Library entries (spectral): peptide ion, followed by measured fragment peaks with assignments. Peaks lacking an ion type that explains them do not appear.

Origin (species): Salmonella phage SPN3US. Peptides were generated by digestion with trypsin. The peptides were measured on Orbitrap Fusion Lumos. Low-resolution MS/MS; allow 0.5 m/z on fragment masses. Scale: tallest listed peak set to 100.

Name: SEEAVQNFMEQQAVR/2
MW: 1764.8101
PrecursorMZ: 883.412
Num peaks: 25
120.12 13 imm(F)
175.16 45 y1
189.21 33 a2
217.22 81 b2
274.26 17 y2
318.19 13 a3
328.14 17 b3-H2O
345.23 28 y3
346.15 77 b3
389.21 16 a4
399.22 25 b4-H2O
417.18 100 b4
473.36 22 y4
488.28 16 a5
498.25 18 b5-H2O
516.27 24 b5
601.32 41 y5
730.39 54 y6
731.26 15 y6 M+1
861.49 82 y7
874.61 28 precursor-H2O++
1008.50 58 y8
1122.49 72 y9
1123.52 16 y9 M+1
1250.50 62 y10
Assignment confidence: almost certain, 99%

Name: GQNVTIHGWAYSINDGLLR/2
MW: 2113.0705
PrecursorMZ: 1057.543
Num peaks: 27
110.13 26 imm(H)
157.17 11 y1-H2O
169.13 11 b2-NH3
175.07 57 y1
186.25 35 b2
300.20 35 b3
371.29 21 a4
383.26 13 y3-H2O
399.27 16 b4
458.26 100 y4
482.30 18 b5-H2O
500.29 17 b5
595.37 24 b6-H2O
613.41 11 b6
687.41 20 y6
722.46 15 a7
750.42 31 b7
751.44 44 y13++
807.55 17 b8
887.57 22 y8
965.21 15 y17++
993.48 11 b9
1048.74 31 precursor-H2O++
1050.54 23 y9
1121.55 24 y10
1364.59 39 y12
1501.77 16 y13
Assignment confidence: almost certain, 99%